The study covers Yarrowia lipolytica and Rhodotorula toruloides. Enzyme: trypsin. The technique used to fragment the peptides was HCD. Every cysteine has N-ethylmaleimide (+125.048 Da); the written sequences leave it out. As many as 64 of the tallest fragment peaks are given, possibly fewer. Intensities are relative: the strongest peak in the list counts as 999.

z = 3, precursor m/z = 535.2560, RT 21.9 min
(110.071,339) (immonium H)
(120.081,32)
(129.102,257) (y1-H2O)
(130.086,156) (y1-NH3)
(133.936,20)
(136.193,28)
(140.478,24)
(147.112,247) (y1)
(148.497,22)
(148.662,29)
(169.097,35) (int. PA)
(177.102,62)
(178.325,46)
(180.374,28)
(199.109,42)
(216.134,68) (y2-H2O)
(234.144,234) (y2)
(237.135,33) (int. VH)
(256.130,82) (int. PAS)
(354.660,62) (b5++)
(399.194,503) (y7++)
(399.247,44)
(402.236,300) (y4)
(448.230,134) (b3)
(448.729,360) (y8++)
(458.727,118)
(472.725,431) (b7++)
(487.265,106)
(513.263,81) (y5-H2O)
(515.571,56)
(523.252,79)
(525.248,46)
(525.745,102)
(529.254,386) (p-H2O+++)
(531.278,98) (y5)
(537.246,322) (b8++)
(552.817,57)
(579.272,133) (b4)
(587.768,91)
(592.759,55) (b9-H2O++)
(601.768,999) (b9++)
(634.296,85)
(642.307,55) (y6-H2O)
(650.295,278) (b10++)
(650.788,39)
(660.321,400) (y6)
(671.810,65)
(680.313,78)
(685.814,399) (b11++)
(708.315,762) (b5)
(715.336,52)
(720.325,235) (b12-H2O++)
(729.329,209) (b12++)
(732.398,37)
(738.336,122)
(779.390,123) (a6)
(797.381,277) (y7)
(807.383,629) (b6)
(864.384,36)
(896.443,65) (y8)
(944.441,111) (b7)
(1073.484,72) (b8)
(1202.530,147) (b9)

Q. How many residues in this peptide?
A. 13 residues in total.

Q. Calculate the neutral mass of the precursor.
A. Using (m/z − 1.00728) × 3, the mass is 1602.746 Da.

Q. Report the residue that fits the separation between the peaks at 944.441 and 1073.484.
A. A gap of 129.043 fits glutamate (E), residue mass 129.043.

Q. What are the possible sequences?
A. RYQMEVHEEPASK - 0.99

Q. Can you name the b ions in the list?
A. b3, b4, b5, b6, b7, b8, b9, b10, b11 and b12.

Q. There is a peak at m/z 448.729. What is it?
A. The signal at m/z 448.729 is annotated y8++: the last 8 residues (VHEEPASK), charge 2+.